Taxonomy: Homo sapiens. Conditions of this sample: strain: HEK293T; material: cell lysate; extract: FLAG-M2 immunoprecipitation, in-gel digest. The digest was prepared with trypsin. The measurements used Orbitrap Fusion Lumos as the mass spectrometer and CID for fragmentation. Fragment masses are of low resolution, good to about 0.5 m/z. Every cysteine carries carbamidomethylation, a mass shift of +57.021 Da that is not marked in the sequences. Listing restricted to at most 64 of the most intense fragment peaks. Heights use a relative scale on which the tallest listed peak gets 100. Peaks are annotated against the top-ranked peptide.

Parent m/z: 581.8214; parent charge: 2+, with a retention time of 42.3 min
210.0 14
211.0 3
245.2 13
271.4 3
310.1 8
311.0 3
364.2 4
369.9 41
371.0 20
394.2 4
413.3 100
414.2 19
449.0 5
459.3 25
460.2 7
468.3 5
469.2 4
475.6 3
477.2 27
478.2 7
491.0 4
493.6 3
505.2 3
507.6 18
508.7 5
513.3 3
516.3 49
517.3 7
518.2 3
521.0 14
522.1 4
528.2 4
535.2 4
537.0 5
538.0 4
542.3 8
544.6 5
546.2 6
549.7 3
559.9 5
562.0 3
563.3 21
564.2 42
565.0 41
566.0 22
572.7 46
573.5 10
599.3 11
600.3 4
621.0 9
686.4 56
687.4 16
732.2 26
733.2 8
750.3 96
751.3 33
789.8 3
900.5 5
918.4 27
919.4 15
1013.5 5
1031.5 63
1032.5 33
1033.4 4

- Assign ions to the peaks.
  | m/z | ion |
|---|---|
| 245.2 | y2 |
| 413.3 | y4 |
| 542.3 | y5 |
| 599.3 | y6 |
| 686.4 | y7 |
| 364.2 | b3 |
| 477.2 | b4 |
| 564.2 | b5 |
| 750.3 | b7 |
| 918.4 | b9 |
| 1031.5 | b10 |
| 459.3 | b4-H2O |
| 546.2 | b5-H2O |
| 732.2 | b7-H2O |
| 1013.5 | b10-H2O |
| 572.7 | parent-H2O(2+) |
| 414.2 | y4 M+1 |
| 478.2 | b4 M+1 |
| 600.3 | y6 M+1 |
| 687.4 | y7 M+1 |
| 733.2 | b7-H2O M+1 |
| 751.3 | b7 M+1 |
| 919.4 | b9 M+1 |
| 1032.5 | b10 M+1 |

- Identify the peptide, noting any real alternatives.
  VYTISGEPALL [almost certain]

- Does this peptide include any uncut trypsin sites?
  Count: 0.

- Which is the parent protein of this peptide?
  NMDA receptor synaptonuclear signaling and neuronal migration factor (NSMF, Q6X4W1), residues 101 to 111.